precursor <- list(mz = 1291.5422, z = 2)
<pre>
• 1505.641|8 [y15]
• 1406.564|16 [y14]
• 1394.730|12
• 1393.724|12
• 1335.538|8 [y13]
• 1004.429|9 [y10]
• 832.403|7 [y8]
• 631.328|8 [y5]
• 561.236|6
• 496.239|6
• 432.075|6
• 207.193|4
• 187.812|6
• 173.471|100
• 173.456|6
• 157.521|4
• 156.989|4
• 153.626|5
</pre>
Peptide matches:
1) ESMVC[+57.0215]AGGDGIVAGC[+57.0215]NGDSGGPLNC[+57.0215]K (confidence 60%)
Neutral mass: 2581.070 Da

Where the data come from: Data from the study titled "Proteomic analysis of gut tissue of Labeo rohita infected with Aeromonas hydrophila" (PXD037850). Organism(s): Labeo rohita. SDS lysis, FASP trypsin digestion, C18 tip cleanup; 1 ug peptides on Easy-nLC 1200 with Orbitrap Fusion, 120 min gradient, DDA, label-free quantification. Sample conditions: material: intestine tissue; treatment: vehicle (PBS injection); time: 48 hours post infection. Protease for the digest: trypsin. Tandem mass spectra were obtained on Orbitrap Fusion by means of HCD fragmentation.